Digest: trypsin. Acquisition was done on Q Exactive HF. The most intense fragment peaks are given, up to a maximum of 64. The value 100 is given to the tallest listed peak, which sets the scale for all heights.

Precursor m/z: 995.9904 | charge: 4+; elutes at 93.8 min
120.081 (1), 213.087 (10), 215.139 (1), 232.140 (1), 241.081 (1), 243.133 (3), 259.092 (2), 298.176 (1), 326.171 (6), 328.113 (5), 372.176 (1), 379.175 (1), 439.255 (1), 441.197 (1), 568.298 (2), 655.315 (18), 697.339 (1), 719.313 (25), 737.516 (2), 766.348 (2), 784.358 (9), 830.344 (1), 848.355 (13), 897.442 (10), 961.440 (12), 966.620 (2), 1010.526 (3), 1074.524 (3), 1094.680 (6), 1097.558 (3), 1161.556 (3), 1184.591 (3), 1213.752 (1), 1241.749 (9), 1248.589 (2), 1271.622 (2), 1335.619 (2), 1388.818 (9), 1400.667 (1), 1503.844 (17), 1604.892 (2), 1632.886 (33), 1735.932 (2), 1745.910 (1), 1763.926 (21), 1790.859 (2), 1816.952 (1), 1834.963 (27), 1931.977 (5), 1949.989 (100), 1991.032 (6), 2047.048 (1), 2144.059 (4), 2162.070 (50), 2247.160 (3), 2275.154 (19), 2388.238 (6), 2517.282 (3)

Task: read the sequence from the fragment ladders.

The precursor sits at m/z 995.9904 with charge 4+, so the neutral mass is 3979.932 Da.

Stepping through the y ions from the C-terminus, beginning from water plus a proton (19.018):
y2 232.140: +213.122 = a mass that would fit G + R, or N + V
y3 379.175: +147.035 = M(+15.99)
y? 719.313: +340.138 = an unresolved gap
y? 848.355: +129.042 = E
y? 961.440: +113.085 = L/I
y? 1074.524: +113.084 = L/I
y? 1161.556: +87.032 = S
y? 1248.589: +87.033 = S
y? 1335.619: +87.030 = S
From the final y ion to the full peptide (MH+): 2645.32 = an unresolved gap

With a proton (1.007) as the starting point, the b ladder from the N-terminus reads:
b1 737.516: +736.509 = K(+304.21) with the terminal +304.21
b3 966.620: +229.104 = a mass that would fit Q + T
b4 1094.680: +128.060 = Q
b5 1241.749: +147.069 = F
b6 1388.818: +147.069 = F
b7 1503.844: +115.026 = D
b8 1632.886: +129.042 = E
b9 1763.926: +131.040 = M
b10 1834.963: +71.037 = A
b11 1949.989: +115.026 = D
b12 2047.048: +97.059 = P
b13 2162.070: +115.022 = D
b14 2275.154: +113.084 = L/I
b15 2388.238: +113.084 = L/I
b16 2517.282: +129.044 = E

From b 2517.282, y 1335.619 and the neutral mass: 129.05 = E

From these steps alone: (tmtpro)-K(tmtpro)[229.104]QFFDEMADPDLLEESSSLLE[340.138]M(ox)[213.122]. Mass does not tell L from I, so L stands for either.

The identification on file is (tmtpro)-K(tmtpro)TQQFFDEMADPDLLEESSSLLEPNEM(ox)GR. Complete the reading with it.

Gap 229.104 -> TQ (229.106)
Gap 340.138 -> PNE (340.138)
Gap 213.122 -> GR (213.123)
Whole peptide: calculated 3979.932 Da, measured 3979.932.

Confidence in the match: 99%
Fragment annotation:
120.081	Imm-F
213.087	int DP
215.139	int LE-CO
232.140	y2
241.081	int EE-H2O
243.133	int LE
259.092	int EE
326.171	int PDL
328.113	int DPD
372.176	int LEE
379.175	y3
439.255	int PDLL
441.197	int DPDL
568.298	int PDLLE
655.315	y6-CH4SO
697.339	int PDLLEE
719.313	y6
737.516	b1
784.358	y7-CH4SO
830.344	y7-H2O
848.355	y7
897.442	y8-CH4SO
961.440	y8
966.620	b3
1010.526	y9-CH4SO
1074.524	y9
1094.680	b4
1097.558	y10-CH4SO
1161.556	y10
1184.591	y11-CH4SO
1213.752	a5
1241.749	b5
1248.589	y11
1271.622	y12-CH4SO
1335.619	y12
1388.818	b6
1400.667	y13-CH4SO
1503.844	b7
1604.892	a8
1632.886	b8
1735.932	a9
1745.910	b9-H2O
1763.926	b9
1816.952	b10-H2O
1834.963	b10
1931.977	b11-H2O
1949.989	b11
2047.048	b12
2144.059	b13-H2O
2162.070	b13
2247.160	a14
2275.154	b14
2388.238	b15
2517.282	b16